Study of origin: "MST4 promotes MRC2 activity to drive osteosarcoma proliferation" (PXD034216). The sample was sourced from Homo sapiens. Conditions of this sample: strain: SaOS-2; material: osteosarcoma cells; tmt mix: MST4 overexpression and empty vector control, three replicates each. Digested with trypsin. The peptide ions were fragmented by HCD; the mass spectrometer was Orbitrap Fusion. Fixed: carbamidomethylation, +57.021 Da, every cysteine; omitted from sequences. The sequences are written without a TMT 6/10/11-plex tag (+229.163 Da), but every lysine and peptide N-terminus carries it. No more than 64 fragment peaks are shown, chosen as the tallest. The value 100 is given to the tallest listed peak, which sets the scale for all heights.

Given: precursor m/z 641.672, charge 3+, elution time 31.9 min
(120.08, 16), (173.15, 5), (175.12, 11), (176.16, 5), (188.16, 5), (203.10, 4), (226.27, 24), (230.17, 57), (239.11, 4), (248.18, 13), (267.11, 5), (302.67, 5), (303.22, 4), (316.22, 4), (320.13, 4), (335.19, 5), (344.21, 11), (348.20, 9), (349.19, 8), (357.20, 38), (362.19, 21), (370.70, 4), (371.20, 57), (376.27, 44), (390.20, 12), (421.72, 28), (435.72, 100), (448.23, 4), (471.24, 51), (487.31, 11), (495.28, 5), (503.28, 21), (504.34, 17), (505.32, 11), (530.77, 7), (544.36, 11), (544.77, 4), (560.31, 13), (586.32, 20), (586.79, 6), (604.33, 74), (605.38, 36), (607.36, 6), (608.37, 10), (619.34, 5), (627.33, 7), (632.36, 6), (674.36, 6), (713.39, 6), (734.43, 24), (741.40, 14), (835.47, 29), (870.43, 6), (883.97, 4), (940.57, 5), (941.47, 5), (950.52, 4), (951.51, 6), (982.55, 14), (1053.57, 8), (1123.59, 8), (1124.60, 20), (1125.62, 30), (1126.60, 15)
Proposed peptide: CLTHEAFTETQK (high, 99%)
PTMs: only the fixed ones; Elemental formula: C78[13C]8H137N19[15N]2O26S; Monoisotopic mass: 1921.9973 Da; Explained intensity: 64%; Bonds covered: 11 of 11; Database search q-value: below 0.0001; Precursor neutral mass: 1921.994 Da; Residues the ladder does not order: none
Assigned peaks:
* 120.08 = immonium F
* 230.17 = whole tag
* 239.11 = int(TH)
* 267.11 = int(HE)
* 362.19 = b4-H2O^2
* 371.20 = b4^2
* 376.27 = y1
* 390.20 = b1
* 435.72 = b5^2
* 471.24 = b6^2
* 487.31 = y2-NH3
* 503.28 = b2
* 504.34 = y2
* 544.77 = b7^2
* 586.32 = b3-H2O
* 604.33 = b3
* 605.38 = y3
* 713.39 = a4
* 734.43 = y4
* 741.40 = b4
* 835.47 = y5
* 870.43 = b5
* 941.47 = b6
* 982.55 = y6
* 1053.57 = y7